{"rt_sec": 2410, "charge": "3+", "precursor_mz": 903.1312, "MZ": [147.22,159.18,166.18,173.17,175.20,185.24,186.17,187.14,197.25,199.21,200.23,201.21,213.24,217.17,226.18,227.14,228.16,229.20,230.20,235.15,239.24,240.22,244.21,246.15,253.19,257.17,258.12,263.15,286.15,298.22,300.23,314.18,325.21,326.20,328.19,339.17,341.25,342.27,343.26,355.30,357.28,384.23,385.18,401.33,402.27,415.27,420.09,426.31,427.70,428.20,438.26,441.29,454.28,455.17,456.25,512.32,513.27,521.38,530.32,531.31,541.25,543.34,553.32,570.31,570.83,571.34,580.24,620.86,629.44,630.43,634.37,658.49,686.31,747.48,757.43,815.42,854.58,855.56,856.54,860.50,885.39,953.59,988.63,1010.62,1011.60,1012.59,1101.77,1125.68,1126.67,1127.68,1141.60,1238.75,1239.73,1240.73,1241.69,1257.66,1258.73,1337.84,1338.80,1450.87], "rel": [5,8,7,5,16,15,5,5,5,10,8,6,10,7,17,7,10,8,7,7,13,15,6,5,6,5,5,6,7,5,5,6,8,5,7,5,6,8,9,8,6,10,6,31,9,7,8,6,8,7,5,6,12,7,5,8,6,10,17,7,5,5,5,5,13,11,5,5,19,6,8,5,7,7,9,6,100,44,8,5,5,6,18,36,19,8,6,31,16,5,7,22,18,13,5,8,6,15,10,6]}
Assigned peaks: [(175.20, "y1"), (401.33, "y3"), (530.32, "y4"), (629.44, "y5"), (757.43, "y6"), (854.58, "y7"), (953.59, "y8"), (1010.62, "y9"), (1125.68, "y10"), (1238.75, "y11"), (1337.84, "y12"), (1450.87, "y13"), (257.17, "b2"), (441.29, "b4"), (570.31, "b5"), (1257.66, "b12"), (384.23, "y3-NH3"), (512.32, "y4-H2O"), (239.24, "b2-H2O"), (240.22, "b2-NH3"), (553.32, "b5-NH3"), (1141.60, "b11-NH3"), (402.27, "y3 13C"), (531.31, "y4 13C"), (630.43, "y5 13C"), (855.56, "y7 13C"), (1011.60, "y9 13C"), (1126.67, "y10 13C"), (1258.73, "b12 13C"), (1338.80, "y12 13C")]
First choice: QKPSETDGVESVIVIDGVPQVEPER 0.99
PTMs: none; Elemental formula: C116H191N31O43; Calculated mass: 2706.3712 Da; Precursor error: +0.2 ppm; Explained intensity: 49%; Bonds covered: 15 of 24; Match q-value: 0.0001; Residues whose order the peaks leave open: Q1-K2, P3-S4, T6-V12, P23-E24

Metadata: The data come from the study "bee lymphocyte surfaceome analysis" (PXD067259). The sample under study is from Apis mellifera. Sample details: material: hemocytes; extract: cell-surface tryptic shaving peptides. The digesting enzyme was trypsin. Data were collected with HCD fragmentation on Orbitrap Exploris 240. Low-resolution MS/MS; allow 0.5 m/z on fragment masses.